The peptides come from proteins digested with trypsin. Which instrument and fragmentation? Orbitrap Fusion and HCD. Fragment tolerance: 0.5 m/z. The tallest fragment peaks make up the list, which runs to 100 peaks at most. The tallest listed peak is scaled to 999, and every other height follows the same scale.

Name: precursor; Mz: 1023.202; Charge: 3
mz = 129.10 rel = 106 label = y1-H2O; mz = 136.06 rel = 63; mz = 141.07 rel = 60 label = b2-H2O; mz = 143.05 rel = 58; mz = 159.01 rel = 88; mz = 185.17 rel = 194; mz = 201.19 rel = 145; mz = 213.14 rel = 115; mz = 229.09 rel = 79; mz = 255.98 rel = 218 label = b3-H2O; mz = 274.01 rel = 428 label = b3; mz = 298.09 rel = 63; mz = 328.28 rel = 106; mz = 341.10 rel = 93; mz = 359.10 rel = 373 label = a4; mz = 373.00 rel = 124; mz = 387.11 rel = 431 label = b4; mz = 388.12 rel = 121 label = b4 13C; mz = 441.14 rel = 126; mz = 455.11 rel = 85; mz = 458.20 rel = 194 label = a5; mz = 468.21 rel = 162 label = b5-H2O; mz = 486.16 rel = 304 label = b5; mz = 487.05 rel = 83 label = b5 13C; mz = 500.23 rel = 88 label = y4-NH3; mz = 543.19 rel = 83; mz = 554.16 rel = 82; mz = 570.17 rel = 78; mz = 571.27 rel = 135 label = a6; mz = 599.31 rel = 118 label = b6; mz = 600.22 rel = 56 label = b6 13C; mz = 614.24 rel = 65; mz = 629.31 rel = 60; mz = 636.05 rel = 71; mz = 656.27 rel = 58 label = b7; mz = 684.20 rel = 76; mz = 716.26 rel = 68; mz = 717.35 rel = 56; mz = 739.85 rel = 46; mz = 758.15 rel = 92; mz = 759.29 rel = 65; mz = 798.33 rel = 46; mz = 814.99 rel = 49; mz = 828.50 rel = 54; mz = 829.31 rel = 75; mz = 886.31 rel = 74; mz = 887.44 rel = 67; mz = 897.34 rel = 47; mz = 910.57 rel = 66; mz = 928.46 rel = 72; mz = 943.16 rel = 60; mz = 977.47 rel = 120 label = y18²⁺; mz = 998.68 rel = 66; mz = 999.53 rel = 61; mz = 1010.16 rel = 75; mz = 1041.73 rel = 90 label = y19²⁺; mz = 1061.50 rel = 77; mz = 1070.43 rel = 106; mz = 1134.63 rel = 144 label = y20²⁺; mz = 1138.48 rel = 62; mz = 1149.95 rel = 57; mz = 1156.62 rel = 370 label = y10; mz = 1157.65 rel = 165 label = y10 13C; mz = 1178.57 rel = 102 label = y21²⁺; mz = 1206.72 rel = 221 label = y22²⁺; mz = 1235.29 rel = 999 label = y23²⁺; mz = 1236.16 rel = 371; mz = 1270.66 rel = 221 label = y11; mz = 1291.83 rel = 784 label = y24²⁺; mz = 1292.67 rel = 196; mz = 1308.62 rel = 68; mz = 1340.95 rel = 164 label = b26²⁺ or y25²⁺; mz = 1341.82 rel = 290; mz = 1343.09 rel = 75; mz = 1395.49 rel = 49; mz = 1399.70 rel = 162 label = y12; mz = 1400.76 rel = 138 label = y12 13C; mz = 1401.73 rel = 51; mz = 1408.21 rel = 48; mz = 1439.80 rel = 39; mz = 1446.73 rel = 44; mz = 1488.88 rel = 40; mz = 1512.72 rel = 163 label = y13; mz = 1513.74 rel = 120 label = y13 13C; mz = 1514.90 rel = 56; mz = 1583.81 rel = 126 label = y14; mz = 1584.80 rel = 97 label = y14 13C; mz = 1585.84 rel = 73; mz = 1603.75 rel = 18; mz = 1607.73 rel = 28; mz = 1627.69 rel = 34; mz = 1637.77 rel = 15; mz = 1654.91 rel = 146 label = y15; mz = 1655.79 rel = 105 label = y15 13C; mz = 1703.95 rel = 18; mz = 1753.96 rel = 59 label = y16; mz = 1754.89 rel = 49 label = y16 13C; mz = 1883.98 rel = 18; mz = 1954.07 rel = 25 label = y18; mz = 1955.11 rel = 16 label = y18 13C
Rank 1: GTDIVLGGSWQAEVAALENPTAEQIEKIK
Match confidence: 0.98
Also possible: none
Calculated monoisotopic mass: 3066.5873 Da | Share of listed intensity explained: 61% | Bonds covered: 16 of 28 | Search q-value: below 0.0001